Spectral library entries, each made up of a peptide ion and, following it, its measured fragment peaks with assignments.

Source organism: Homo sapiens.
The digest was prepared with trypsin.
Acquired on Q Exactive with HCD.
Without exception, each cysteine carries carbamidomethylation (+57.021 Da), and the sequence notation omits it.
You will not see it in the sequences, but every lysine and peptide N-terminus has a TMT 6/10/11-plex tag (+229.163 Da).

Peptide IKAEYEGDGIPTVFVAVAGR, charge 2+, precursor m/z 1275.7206
138.055 = 5
141.804 = 4
156.123 = 5
158.093 = 4 <y1-NH3>
175.119 = 14 <y1>
186.153 = 5
188.160 = 3
230.170 = 66 <intact tag>
280.165 = 5 <int. PTV-H2O>
298.177 = 5 <int. PTV>
303.177 = 11 <y3>
315.259 = 13 <a1>
318.182 = 3 <int. FVA>
343.254 = 19 <b1>
417.250 = 10 <int. VFVA>
445.246 = 4 <int. PTVF>
473.283 = 16 <y5>
544.312 = 4 <int. PTVFV>
596.848 = 3
615.351 = 4 <int. PTVFVA>
672.515 = 5 <a2>
682.877 = 14
700.513 = 36 <b2>
711.386 = 33
719.420 = 15 <y7>
743.556 = 11 <a3>
753.932 = 6
767.929 = 38 <b10²⁺>
771.551 = 16 <b3>
857.971 = 10 <b12-H2O²⁺>
867.475 = 6
872.595 = 4 <a4>
900.591 = 27 <b4>
905.548 = 4
916.511 = 4 <b13²⁺>
990.545 = 4
1016.589 = 42 <y10>
1035.657 = 5 <a5>
1063.652 = 14 <b5>
1075.096 = 5 <b16²⁺>
1104.590 = 5 <y19²⁺>
1105.095 = 10 <y19²⁺ iso1>
1113.953 = 3
1186.695 = 100 <y12>
1192.699 = 11 <b6>
1198.167 = 5
1198.660 = 11
1266.713 = 13 <precursor-H2O²⁺>
1358.739 = 27 <y14>
1364.744 = 57 <b8>
1421.764 = 19 <b9>
1486.325 = 3
1488.808 = 3
1506.853 = 16 <a10>
1534.849 = 33 <b10>
1650.854 = 13 <y16>
1651.840 = 18
1779.911 = 4
1780.904 = 9
1850.921 = 12 <y18>
1851.935 = 15 <y18 iso1>
2209.173 = 10
2395.306 = 34
2396.318 = 58
How sure: very strong, 99%

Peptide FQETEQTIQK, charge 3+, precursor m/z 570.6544
136.076 = 2
167.082 = 7
169.133 = 2
173.149 = 3
176.159 = 2
184.108 = 3
185.092 = 4
186.153 = 2
187.144 = 9
194.093 = 2
195.076 = 8
212.103 = 10
213.087 = 12 <int. ET-H2O>
229.167 = 2
230.170 = 46 <intact tag>
231.098 = 5 <int. ET>
240.098 = 6
241.082 = 3
243.665 = 7
244.157 = 5 <y2-NH3²⁺>
248.181 = 12
280.165 = 3
296.124 = 4
306.108 = 4
323.135 = 3
341.145 = 3
345.195 = 3
349.244 = 6 <a1>
350.678 = 5
359.192 = 11
368.196 = 2
376.275 = 63 <y1>
377.239 = 23 <b1>
394.265 = 5
423.714 = 5
435.792 = 3
477.303 = 4 <a2>
486.326 = 11 <y2-H2O>
487.307 = 34 <y2-NH3>
488.273 = 2 <b2-NH3>
503.330 = 4
504.334 = 100 <y2>
505.297 = 35 <b2>
538.264 = 4
606.345 = 12 <a3>
617.418 = 28 <y3>
634.340 = 42 <b3>
691.356 = 7
707.392 = 10 <a4>
717.376 = 19 <b4-H2O>
718.467 = 15 <y4>
735.387 = 35 <b4>
836.434 = 14 <a5>
846.419 = 6 <b5-H2O>
846.516 = 2 <y5>
864.429 = 41 <b5>
881.461 = 5
964.493 = 2 <a6>
983.531 = 2
986.530 = 4
992.489 = 19 <b6>
1065.547 = 3 <a7>
1075.524 = 16 <b7-H2O>
1093.539 = 4 <b7>
How sure: very strong, 99%

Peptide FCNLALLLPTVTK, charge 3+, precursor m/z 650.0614
159.092 = 1
171.113 = 8 <int. PT-CO>
173.128 = 3 <int. TV-CO>
173.150 = 1
181.097 = 10 <int. PT-H2O>
183.113 = 1 <int. TV-H2O>
185.129 = 2 <int. LA>
199.108 = 10 <int. PT>
199.181 = 3 <int. LL-CO>
201.124 = 1 <int. TV>
227.175 = 1 <int. LL>
230.170 = 20 <intact tag>
280.165 = 4 <int. PTV-H2O>
280.654 = 3
298.176 = 2 <int. PTV>
303.649 = 1
312.162 = 1
326.160 = 5
349.244 = 1 <a1>
360.190 = 5
368.704 = 9
375.273 = 1
376.276 = 24 <y1>
377.239 = 5 <b1>
382.701 = 19
387.749 = 7 <y5²⁺>
418.220 = 10
446.258 = 1
476.321 = 2
477.323 = 49 <y2>
509.274 = 1 <a2>
537.269 = 6 <b2>
575.391 = 1
576.392 = 27 <y3>
623.317 = 3 <a3>
659.429 = 3 <y4-H2O>
677.439 = 23 <y4>
687.425 = 7
730.466 = 2
736.401 = 11 <a4>
756.482 = 6 <y5-H2O>
763.400 = 1
764.396 = 41 <b4>
773.488 = 4
774.492 = 76 <y5>
807.437 = 6 <a5>
818.407 = 2 <b5-NH3>
834.431 = 6
835.433 = 100 <b5>
887.575 = 4 <y6>
920.522 = 7 <a6>
947.518 = 3
948.517 = 69 <b6>
1033.608 = 2 <a7>
1060.610 = 1
1061.600 = 20 <b7>
1174.689 = 3 <b8>
How sure: very strong, 99%

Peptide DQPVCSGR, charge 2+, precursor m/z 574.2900
125.848 = 4
133.043 = 11 <immonium C(cam)>
136.075 = 4
139.624 = 4
151.994 = 4
158.092 = 14 <y1-NH3>
160.741 = 5
169.134 = 4
175.119 = 34 <y1>
179.145 = 4
188.584 = 4
190.952 = 5
191.670 = 4
215.114 = 6 <y2-NH3>
230.170 = 65 <intact tag>
232.140 = 6 <y2>
239.623 = 5
248.181 = 12
273.212 = 8
293.303 = 6
302.145 = 7 <y3-NH3>
319.172 = 9 <y3>
321.194 = 12
345.197 = 81 <b1>
349.100 = 6
362.222 = 9
445.261 = 41 <a2>
462.176 = 8 <y4-NH3>
465.806 = 7
473.255 = 100 <b2>
476.609 = 7
479.203 = 14 <y4>
510.037 = 6
517.955 = 13
528.787 = 8
532.123 = 7
547.509 = 8
570.089 = 8
570.305 = 8 <b3>
586.414 = 8
641.381 = 22 <a4>
658.300 = 8 <y6-NH3>
669.375 = 35 <b4>
675.325 = 48 <y6>
785.370 = 12 <y7-H2O>
786.356 = 11 <y7-NH3>
803.381 = 90 <y7>
829.403 = 9 <b5>
989.446 = 9
990.445 = 29
993.453 = 35
1055.623 = 9
1131.882 = 9
1148.617 = 9
1160.426 = 8
How sure: very strong, 99%

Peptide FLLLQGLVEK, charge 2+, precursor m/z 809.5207
120.081 = 6 <immonium F>
136.076 = 2
175.157 = 2
186.153 = 2
188.160 = 9
199.181 = 2 <int. LL-CO>
227.176 = 3 <int. LL>
229.167 = 5
229.590 = 2
230.171 = 100 <intact tag>
233.128 = 1
242.150 = 2 <int. LQ>
248.181 = 2
299.173 = 9 <int. LQG>
313.244 = 2
330.270 = 2
344.161 = 1
349.244 = 30 <a1>
351.255 = 1
353.217 = 1
376.237 = 3
376.276 = 42 <y1>
377.239 = 90 <b1>
381.214 = 1
386.244 = 1
412.257 = 2 <int. LLQG>
438.080 = 2
460.240 = 2
462.328 = 21 <a2>
487.310 = 2 <y2-H2O>
489.317 = 2
490.324 = 91 <b2>
496.349 = 2
505.319 = 35 <y2>
575.414 = 15 <a3>
603.408 = 89 <b3>
604.383 = 27 <y3>
614.376 = 3
619.969 = 2
680.880 = 2
688.498 = 2 <a4>
716.493 = 41 <b4>
717.479 = 9 <y4>
733.518 = 7
774.494 = 45 <y5>
801.011 = 10 <precursor-NH3²⁺>
816.557 = 3 <a5>
844.552 = 23 <b5>
884.545 = 6 <b6-NH3>
885.524 = 13 <y6-NH3>
901.572 = 22 <b6>
902.554 = 30 <y6>
1014.656 = 18 <b7>
1015.637 = 31 <y7>
1113.726 = 9 <b8>
1128.722 = 19 <y8>
1241.801 = 11 <y9>
1242.777 = 9 <b9>
1388.877 = 7
1443.880 = 3
1459.915 = 5
1460.922 = 15
1463.913 = 14
1645.980 = 2
How sure: very strong, 99%